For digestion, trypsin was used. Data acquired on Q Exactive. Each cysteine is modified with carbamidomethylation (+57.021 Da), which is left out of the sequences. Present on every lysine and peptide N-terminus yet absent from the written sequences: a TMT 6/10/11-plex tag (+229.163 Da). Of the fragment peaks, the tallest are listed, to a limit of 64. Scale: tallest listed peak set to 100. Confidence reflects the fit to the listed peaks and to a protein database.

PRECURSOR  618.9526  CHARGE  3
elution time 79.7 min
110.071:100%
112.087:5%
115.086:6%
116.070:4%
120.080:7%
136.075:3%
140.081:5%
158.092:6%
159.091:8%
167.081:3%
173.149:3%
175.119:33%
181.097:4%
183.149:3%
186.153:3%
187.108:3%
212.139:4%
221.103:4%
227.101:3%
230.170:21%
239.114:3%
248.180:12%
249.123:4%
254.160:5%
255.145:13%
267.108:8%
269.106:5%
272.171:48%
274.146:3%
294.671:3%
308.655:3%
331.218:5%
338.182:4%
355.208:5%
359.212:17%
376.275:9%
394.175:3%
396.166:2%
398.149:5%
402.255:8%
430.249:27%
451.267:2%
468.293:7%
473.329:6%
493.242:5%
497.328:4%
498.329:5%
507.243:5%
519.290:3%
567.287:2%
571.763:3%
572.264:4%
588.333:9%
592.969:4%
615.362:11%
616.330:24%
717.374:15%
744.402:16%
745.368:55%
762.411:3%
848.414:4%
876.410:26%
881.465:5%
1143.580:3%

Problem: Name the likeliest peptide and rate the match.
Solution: EAWEMHEFLT(+79.97)PR, near certain

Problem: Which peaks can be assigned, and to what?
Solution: immonium H (110.071), immonium R-NH3 (112.087), immonium F (120.080), y1-NH3 (158.092), immonium W (159.091), y1 (175.119), cleaved tag (230.170), HE-CO internal (239.114), y2-H2O (254.160), y2-NH3 (255.145), HE internal (267.108), MH internal (269.106), y2 (272.171), a1 (331.218), y3-H3PO4 (355.208), b1 (359.212), EMH internal (398.149), a2 (402.255), b2 (430.249), y4-H3PO4 (468.293), b6^2 (507.243), b7^2 (571.763), b7^2 isotope (572.264), a3 (588.333), y5-H3PO4 (615.362), b3 (616.330), a4 (717.374), y6-H3PO4 (744.402), b4 (745.368), a5 (848.414), b5 (876.410), y7-H3PO4 (881.465)

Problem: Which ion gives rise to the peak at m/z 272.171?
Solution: m/z 272.171 = y2; the last 2 residues (PR), charge 1+.